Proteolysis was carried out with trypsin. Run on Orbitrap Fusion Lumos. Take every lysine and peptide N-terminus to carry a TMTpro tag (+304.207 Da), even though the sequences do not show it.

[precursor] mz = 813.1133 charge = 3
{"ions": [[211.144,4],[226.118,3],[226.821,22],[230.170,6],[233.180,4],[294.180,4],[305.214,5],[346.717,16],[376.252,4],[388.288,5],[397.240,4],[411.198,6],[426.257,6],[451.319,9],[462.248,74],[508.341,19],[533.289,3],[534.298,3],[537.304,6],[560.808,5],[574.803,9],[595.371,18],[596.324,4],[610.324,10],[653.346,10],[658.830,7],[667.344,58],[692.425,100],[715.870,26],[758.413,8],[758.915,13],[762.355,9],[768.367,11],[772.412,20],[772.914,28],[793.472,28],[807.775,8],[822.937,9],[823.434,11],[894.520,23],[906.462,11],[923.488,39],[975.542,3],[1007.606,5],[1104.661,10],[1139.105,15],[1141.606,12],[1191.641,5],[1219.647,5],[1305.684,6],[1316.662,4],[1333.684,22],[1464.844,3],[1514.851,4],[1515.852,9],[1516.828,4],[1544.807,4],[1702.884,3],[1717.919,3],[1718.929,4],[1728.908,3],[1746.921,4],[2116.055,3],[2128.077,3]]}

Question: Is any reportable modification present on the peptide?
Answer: None.

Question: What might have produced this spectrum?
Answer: AFREDPQANPLTTPSGK (confidence 0.99)

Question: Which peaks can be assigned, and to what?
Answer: y4 692.425, b5²⁺ 462.248, b9²⁺ 667.344, b5 923.488, y5 793.472, b11²⁺ 13C 772.914, b10²⁺ 715.870, y6 894.520, b9 1333.684, b11²⁺ 772.412, y2 508.341, y3 595.371, y4²⁺ 346.717, b5-NH3 906.462, b12²⁺ 13C 823.434, y8 1104.661, b8²⁺ 610.324, y1 451.319, b7²⁺ 574.803, b12²⁺ 822.937, b9-NH3²⁺ 658.830, int PQAN 411.198, a9 1305.684, a8 1191.641, b8 1219.647, y7 1007.606, whole tag 305.214, y12 1514.851, b9-NH3 1316.662, int PL 211.144, b1 376.252, y5²⁺ 397.240, int PQ 226.118

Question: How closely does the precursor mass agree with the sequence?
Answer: Calc. m/z 813.1159, error -3.2 ppm.

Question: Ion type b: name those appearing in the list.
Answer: b1, b5, b7, b8, b9, b10, b11 and b12.

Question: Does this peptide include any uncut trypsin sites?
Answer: 1 skipped, after R3.